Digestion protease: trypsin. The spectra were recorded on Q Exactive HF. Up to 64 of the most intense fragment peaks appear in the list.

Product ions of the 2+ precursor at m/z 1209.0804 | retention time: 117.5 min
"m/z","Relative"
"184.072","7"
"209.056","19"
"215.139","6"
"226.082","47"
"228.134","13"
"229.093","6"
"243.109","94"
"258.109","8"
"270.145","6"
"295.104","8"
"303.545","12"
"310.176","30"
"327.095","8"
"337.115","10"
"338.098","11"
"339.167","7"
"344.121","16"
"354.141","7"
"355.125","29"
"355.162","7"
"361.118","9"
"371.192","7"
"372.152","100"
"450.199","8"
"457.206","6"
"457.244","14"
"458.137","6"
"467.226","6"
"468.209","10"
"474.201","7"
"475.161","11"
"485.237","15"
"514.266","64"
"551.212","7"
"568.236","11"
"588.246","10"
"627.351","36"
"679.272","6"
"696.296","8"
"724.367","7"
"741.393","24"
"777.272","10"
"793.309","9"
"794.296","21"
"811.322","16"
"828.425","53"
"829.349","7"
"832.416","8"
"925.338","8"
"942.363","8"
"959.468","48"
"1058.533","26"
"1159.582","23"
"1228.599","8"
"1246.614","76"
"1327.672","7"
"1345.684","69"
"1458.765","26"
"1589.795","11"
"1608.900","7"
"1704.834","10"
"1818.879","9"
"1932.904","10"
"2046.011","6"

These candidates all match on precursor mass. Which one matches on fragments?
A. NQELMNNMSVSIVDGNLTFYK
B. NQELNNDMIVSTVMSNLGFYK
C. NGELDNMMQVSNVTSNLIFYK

Option B. Matched ions (b and y): 7 for A, 20 for B and 2 for C.

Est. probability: 99%
Identified fragments:
226.082 b2-NH3
228.134 int LN
229.093 int NN
243.109 b2
258.109 int QE
310.176 y2
344.121 int NND
354.141 b3-H2O
355.125 b3-NH3
361.118 int NDM
371.192 int QEL
372.152 b3
457.206 int LNND
457.244 y3
467.226 b4-H2O
468.209 b4-NH3
474.201 int NDMI
475.161 int NNDM
485.237 b4
514.266 y4
627.351 y5
696.296 b6-NH3
724.367 y6-NH3
741.393 y6
811.322 b7-NH3
828.425 y7
942.363 b8-NH3
959.468 y8
1058.533 y9
1159.582 y10
1228.599 y11-H2O
1246.614 y11
1327.672 y12-H2O
1345.684 y12
1458.765 y13
1589.795 y14
1704.834 y15
1818.879 y16
1932.904 y17
2046.011 y18